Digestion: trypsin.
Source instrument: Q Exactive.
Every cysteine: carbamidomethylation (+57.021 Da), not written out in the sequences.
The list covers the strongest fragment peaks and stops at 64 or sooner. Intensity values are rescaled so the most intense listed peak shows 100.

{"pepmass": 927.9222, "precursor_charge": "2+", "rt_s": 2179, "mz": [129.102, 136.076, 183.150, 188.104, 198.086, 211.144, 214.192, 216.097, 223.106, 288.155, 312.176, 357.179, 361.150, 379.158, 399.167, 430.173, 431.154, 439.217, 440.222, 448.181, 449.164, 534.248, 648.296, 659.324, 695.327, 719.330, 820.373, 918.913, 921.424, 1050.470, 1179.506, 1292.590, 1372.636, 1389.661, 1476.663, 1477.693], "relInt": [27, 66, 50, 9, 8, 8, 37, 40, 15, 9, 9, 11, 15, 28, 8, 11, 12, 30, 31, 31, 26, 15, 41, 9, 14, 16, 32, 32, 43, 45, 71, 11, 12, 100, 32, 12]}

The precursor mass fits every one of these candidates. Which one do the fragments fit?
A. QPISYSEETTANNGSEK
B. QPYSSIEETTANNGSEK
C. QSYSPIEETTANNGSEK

C

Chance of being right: 0.99
Peaks accounted for:
129.102  y1-H2O
136.076  imm(Y)
183.150  internal-PI-CO
188.104  a2
198.086  b2-H2O
211.144  internal-PI
216.097  b2
361.150  b3-H2O
379.158  b3
448.181  b4-H2O
449.164  b4-NH3
534.248  y5
648.296  y6
695.327  y13²⁺
719.330  y7
820.373  y8
918.913  precursor-H2O²⁺
921.424  y9
1050.470  y10
1179.506  y11
1292.590  y12
1372.636  y13-NH3
1389.661  y13
1476.663  y14